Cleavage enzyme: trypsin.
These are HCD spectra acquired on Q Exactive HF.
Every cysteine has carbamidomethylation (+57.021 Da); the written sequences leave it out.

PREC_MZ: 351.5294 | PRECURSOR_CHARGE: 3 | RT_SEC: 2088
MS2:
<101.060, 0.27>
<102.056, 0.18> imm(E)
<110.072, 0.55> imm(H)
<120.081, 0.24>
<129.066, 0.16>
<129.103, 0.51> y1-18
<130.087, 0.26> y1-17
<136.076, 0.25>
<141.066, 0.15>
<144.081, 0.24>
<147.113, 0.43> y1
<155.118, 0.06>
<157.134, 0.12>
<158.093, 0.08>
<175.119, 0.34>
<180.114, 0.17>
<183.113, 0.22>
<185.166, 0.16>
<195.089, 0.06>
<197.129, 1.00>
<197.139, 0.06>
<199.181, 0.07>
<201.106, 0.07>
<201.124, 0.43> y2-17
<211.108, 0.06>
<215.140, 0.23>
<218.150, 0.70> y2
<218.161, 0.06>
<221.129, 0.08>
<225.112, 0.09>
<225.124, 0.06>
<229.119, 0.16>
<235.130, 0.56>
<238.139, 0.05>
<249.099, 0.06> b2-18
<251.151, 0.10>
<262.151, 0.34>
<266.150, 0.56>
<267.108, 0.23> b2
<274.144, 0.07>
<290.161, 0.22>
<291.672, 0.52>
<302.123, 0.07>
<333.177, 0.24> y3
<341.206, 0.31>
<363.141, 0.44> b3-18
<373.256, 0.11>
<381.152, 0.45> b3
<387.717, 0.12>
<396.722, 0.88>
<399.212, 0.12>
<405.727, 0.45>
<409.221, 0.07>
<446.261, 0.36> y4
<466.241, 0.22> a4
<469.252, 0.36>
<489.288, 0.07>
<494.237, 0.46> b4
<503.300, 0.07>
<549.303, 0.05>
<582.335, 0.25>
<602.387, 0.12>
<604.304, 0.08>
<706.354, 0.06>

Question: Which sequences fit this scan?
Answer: HENIIIDAK
Chance of being right: 0.99